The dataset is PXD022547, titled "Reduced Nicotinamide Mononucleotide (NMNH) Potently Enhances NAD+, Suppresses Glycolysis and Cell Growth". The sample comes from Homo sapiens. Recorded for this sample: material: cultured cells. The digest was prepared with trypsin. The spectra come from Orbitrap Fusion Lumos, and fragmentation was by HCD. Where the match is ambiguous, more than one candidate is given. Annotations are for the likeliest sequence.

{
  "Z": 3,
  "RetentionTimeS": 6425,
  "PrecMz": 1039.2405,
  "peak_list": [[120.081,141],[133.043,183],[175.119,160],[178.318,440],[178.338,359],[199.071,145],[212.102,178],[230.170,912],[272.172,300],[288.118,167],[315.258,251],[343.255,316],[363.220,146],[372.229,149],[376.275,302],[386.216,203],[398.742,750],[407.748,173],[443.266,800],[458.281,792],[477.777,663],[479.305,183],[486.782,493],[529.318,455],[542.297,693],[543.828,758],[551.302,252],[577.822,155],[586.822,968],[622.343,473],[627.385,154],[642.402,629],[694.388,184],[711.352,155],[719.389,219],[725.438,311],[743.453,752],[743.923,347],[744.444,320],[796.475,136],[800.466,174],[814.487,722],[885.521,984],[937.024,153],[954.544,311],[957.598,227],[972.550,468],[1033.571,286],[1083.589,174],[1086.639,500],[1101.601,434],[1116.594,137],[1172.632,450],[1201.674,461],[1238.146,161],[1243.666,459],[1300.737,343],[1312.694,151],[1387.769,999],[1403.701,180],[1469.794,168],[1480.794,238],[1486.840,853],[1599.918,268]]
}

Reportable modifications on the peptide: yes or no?
Yes; a TMT 6/10/11-plex tag on the N-terminus, deamidation on N2, carbamidomethylation on C12 and a TMT 6/10/11-plex tag on K22.

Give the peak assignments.
133.043 is imm(C(cam)) | 175.119 is y(1) | 212.102 is internal-NP | 230.170 is whole tag | 272.172 is y(2) | 288.118 is internal-ASE | 315.258 is a(1) | 343.255 is b(1) | 386.216 is y(3) | 458.281 is b(2) | 479.305 is y(6)++ | 529.318 is b(3) | 543.828 is y(7)++ | 642.402 is b(4) | 694.388 is y(10)++ | 725.438 is b(5)-H2O | 743.453 is b(5) | 743.923 is y(11)++ | 796.475 is b(6)-H2O | 800.466 is y(12)++ | 814.487 is b(6) | 885.521 is b(7) | 937.024 is y(14)++ | 954.544 is b(8)-H2O | 957.598 is y(6) | 972.550 is b(8) | 1033.571 is precursor-NH3+++ | 1083.589 is b(9)-H2O | 1086.639 is y(7) | 1101.601 is b(9) | 1172.632 is b(10) | 1201.674 is y(8) | 1243.666 is b(11) | 1300.737 is y(9) | 1387.769 is y(10) | 1403.701 is b(12) | 1486.840 is y(11) | 1599.918 is y(12)

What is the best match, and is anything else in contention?
[+229.1629]-IN[+0.9840]ALTAASEAAC[+57.0215]LIVSVDETIK[+229.1629]NPR
Confidence: confident
Other possibilities: nothing close

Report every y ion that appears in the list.
y1, y2, y3, y6, y7, y8, y9, y10, y11, y12 and y14.